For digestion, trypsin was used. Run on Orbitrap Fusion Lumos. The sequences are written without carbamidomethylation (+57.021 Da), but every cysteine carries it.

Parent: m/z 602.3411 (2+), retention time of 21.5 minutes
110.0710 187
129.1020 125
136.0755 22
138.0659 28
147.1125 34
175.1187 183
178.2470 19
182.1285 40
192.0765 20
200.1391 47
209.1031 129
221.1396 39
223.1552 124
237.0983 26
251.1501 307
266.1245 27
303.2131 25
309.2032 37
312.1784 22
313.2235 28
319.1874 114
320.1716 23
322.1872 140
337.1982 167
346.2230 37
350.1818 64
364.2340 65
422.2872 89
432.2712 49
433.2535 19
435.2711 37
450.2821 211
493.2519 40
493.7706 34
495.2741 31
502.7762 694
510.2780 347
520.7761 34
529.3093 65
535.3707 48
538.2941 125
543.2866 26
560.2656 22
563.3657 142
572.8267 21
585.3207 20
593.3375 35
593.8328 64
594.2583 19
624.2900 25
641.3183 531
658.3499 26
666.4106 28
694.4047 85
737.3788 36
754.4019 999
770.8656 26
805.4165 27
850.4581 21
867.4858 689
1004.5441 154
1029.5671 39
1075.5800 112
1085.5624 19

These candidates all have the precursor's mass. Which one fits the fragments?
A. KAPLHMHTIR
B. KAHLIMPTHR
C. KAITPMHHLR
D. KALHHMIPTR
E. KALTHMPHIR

B. Matching the b and y ions to the spectrum gives 7 for A, 16 for B, 8 for C, 10 for D and 8 for E.

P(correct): 99%
Annotated peaks: immonium H = 110.0710 | y1 = 175.1187 | b2-H2O = 182.1285 | b2 = 200.1391 | internal-AH = 209.1031 | internal-HL-CO = 223.1552 | internal-HL = 251.1501 | a3 = 309.2032 | y2 = 312.1784 | b3-H2O = 319.1874 | b3-NH3 = 320.1716 | internal-AHL = 322.1872 | b3 = 337.1982 | internal-HLI = 364.2340 | a4 = 422.2872 | b4-H2O = 432.2712 | b4-NH3 = 433.2535 | internal-AHLI = 435.2711 | b4 = 450.2821 | y4-NH3 = 493.2519 | y8-H2O++ = 493.7706 | internal-HLIM = 495.2741 | y8++ = 502.7762 | y4 = 510.2780 | a5 = 535.3707 | y9++ = 538.2941 | b5 = 563.3657 | precursor-H2O++ = 593.3375 | precursor-NH3++ = 593.8328 | y5-NH3 = 624.2900 | y5 = 641.3183 | a6 = 666.4106 | b6 = 694.4047 | y6-NH3 = 737.3788 | y6 = 754.4019 | y7-NH3 = 850.4581 | y7 = 867.4858 | y8 = 1004.5441 | b9 = 1029.5671 | y9 = 1075.5800
Probable co-eluting peptide: AGHYDKAEEFEPEKR [z=3] - b3 = 266.1245 | y2 = 303.2131 | y4 = 529.3093 | y5 = 658.3499 | y6 = 805.4165